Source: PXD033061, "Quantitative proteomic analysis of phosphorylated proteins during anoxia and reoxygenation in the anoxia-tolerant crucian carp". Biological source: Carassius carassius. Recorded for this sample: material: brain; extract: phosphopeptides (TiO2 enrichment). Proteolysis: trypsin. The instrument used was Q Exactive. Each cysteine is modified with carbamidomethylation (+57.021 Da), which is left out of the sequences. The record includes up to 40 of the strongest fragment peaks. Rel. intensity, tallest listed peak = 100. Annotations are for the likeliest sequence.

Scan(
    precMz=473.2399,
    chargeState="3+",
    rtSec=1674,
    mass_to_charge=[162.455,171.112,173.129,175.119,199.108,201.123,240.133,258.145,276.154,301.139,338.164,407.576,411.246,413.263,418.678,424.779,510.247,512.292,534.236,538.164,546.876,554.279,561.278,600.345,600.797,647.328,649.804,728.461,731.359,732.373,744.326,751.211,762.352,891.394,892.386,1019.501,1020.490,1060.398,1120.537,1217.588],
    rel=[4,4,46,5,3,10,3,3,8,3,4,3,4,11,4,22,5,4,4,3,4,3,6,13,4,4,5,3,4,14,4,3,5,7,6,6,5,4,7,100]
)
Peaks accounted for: 171.11 internal PT-CO | 173.13 a2 | 199.11 internal PT | 201.12 b2 | 258.15 y2-H2O | 276.15 y2 | 510.25 y8++ | 534.24 y4 | 647.33 y5 | 762.35 y6 | 891.39 y7 | 1120.54 y9 | 1217.59 y10
Match: SLPTKEDIEEEK (99%)
Formula: C60H100N14O25
Theoretical neutral mass: 1416.6984 Da
Error: -0.4 ppm
Explained intensity: 57%
Cleavages seen: 8 of 11
Residues whose order the peaks leave open: S1-L2, E11-K12